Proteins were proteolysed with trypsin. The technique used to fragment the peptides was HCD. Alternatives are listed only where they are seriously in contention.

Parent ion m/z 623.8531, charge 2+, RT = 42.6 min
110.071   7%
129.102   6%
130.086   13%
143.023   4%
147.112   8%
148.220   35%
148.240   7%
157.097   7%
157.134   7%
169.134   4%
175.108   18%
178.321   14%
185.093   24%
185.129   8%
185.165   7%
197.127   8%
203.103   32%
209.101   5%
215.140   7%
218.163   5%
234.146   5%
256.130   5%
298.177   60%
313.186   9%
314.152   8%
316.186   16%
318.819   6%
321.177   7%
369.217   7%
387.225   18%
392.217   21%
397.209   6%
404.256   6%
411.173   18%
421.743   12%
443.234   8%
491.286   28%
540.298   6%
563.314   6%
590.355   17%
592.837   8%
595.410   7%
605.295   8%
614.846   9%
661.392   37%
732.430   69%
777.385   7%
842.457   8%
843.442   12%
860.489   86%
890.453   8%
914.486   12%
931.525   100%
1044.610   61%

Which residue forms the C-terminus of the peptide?
Lysine, i.e. K.

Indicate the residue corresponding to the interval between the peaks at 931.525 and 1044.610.
Observed 113.085, residue mass 113.084, matched to leucine or isoleucine (L/I).

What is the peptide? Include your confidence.
TTLAQAAVVASSK 99%

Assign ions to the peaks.
129.10 = y1-H2O, 130.09 = y1-NH3, 147.11 = y1, 157.13 = internal-LA-CO, 175.11 = a2, 185.09 = b2-H2O, 185.13 = internal-LA, 203.10 = b2, 215.14 = internal-TL, 234.15 = y2, 298.18 = b3-H2O, 313.19 = internal-LAQ, 316.19 = b3, 321.18 = y3, 369.22 = b4-H2O, 387.23 = b4, 392.22 = y4, 421.74 = y9-H2O^2, 491.29 = y5, 590.36 = y6, 614.85 = prec-H2O^2, 661.39 = y7, 732.43 = y8, 860.49 = y9, 931.53 = y10, 1044.61 = y11

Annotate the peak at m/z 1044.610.
The identity of the m/z 1044.610 peak is y11: the last 11 residues (LAQAAVVASSK), charge 1+.

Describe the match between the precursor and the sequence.
The computed m/z is 623.8537; the error is therefore -1.0 ppm.

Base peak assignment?
The ion at m/z 931.525 is y10, corresponding to the last 10 residues (AQAAVVASSK), charge 1+.